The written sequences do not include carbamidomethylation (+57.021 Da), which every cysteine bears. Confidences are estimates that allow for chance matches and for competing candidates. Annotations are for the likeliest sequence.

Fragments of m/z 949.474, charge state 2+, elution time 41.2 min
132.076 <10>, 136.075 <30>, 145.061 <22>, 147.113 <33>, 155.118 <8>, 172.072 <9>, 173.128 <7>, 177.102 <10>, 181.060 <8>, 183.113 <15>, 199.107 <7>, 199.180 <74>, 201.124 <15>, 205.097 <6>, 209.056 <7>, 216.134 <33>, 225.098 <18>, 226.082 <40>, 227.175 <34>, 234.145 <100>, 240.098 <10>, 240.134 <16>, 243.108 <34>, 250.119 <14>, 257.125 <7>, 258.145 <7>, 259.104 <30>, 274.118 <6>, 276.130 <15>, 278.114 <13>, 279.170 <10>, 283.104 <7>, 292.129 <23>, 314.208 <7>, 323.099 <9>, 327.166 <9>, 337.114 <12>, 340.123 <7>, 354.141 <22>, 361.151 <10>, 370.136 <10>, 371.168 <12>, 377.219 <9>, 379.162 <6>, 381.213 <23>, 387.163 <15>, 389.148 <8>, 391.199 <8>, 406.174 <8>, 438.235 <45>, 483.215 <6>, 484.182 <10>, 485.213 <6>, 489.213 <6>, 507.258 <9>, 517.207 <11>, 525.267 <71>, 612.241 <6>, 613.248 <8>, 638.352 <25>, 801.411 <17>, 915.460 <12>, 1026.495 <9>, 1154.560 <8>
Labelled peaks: 147.11 y1 | 234.15 y2 | 381.21 y3 | 438.24 y4 | 525.27 y5 | 638.35 y6 | 801.41 y7 | 915.46 y8 | 227.18 b2 | 314.21 b3 | 216.13 y2-H2O | 507.26 y5-H2O | 1026.50 y9-NH3 | 199.18 a2 | 145.06 int. SG | 172.07 int. GN | 173.13 int. LS-CO | 177.10 int. GF-CO | 183.11 int. LS-H2O | 201.12 int. LS | 205.10 int. GF | 240.13 int. LSG-H2O | 243.11 int. NQ | 250.12 int. NY-CO | 257.13 int. QQ | 258.15 int. LSG | 259.10 int. SGN | 274.12 int. SGF-H2O | 278.11 int. NY | 292.13 int. SGF | 371.17 int. QNQ | 379.16 int. SGFS | 387.16 int. SGNQ | 391.20 int. NYL | 406.17 int. QNY | 485.21 int. NQNQ | 136.08 immonium Y
Match: LLSGNQNQQNYLSGFSK - firm, 99%
Bond coverage: 10 of 16

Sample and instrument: Peptides were produced with trypsin as the protease. Frag. method: HCD.